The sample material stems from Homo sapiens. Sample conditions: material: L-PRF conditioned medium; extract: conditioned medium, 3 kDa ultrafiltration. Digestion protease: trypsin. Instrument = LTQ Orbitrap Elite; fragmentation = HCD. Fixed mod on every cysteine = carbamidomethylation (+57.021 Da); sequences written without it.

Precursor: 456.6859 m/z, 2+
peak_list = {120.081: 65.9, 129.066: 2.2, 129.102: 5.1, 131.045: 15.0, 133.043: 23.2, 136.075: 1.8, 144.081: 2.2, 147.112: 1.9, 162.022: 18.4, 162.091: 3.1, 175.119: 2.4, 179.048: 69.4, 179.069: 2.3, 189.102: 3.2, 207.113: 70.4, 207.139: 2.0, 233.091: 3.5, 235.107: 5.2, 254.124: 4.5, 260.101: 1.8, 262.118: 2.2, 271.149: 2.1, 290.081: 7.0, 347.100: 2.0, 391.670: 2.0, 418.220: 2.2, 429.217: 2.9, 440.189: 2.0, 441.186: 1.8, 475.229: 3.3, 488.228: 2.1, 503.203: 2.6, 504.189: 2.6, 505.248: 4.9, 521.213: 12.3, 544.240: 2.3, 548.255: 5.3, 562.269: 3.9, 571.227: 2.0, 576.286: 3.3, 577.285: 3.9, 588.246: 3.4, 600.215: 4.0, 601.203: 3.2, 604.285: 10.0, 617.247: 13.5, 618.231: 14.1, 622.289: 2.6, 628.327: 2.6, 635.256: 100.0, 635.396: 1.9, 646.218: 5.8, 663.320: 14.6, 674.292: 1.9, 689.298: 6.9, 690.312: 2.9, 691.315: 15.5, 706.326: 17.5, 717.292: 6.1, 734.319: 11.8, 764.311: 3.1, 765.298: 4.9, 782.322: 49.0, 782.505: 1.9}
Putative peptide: [+43.0058]-SFNRGEC (0.90)
Precursor error: +1.8 ppm; Explained intensity: 65%; Bond coverage: 5 of 6; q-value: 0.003; Precursor neutral mass: 911.357 Da; Residues whose order the peaks leave open: G5-E6
Peak annotations:
- 635.256: y5
- 179.048: y1
- 120.081: imm(F)
- 782.322: y6
- 133.043: imm(C(cam))
- 706.326: a6
- 131.045: b1
- 618.231: y5-NH3
- 617.247: y5-H2O
- 521.213: y4
- 734.319: b6
- 290.081: y2-H2O
- 717.292: b6-NH3
- 548.255: b4
- 765.298: y6-NH3
- 588.246: b5-NH3
- 764.311: y6-H2O
- 503.203: y4-H2O
- 504.189: y4-NH3
- 262.118: int FN
- 418.220: int FNR
- 271.149: int NR
- 347.100: y3-H2O
- 391.670: y6²⁺
- 260.101: b2-H2O